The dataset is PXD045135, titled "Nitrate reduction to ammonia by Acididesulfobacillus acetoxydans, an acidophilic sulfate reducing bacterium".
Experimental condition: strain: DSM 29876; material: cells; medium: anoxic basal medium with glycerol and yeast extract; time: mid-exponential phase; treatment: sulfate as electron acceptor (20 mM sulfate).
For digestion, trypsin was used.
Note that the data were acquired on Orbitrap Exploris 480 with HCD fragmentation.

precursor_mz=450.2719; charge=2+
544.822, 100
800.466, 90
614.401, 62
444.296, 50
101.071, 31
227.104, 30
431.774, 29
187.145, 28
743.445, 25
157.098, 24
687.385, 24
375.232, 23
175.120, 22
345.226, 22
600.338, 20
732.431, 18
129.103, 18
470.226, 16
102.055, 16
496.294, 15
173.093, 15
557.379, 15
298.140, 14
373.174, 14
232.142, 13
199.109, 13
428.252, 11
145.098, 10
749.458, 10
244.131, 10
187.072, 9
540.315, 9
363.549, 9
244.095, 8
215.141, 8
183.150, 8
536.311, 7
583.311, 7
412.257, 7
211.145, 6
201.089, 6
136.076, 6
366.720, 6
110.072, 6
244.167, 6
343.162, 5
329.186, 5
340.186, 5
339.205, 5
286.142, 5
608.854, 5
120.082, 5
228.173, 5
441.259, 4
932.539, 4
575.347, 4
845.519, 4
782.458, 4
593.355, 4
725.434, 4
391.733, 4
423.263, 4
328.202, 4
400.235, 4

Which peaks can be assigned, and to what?
175.120 = y1, 232.142 = y2, 345.226 = y3, 444.296 = y4, 557.379 = y5, 614.401 = y6, 743.445 = y7, 800.466 = y8, 157.098 = b2, 286.142 = b3, 343.162 = b4, 328.202 = y3-NH3, 725.434 = y7-H2O, 782.458 = y8-H2O, 391.733 = y8-H2O^2+, 129.103 = a2, 244.095 = internal GEG, 102.055 = imm E

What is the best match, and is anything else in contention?
VGEGIVLGR, 0.99
Likely co-fragmented peptide: TAAEPLQPELPAHLRR (4+, m/z 450.51): 173.093 = b2, 244.131 = b3, 373.174 = b4, 470.226 = b5, 583.311 = b6, 749.458 = y6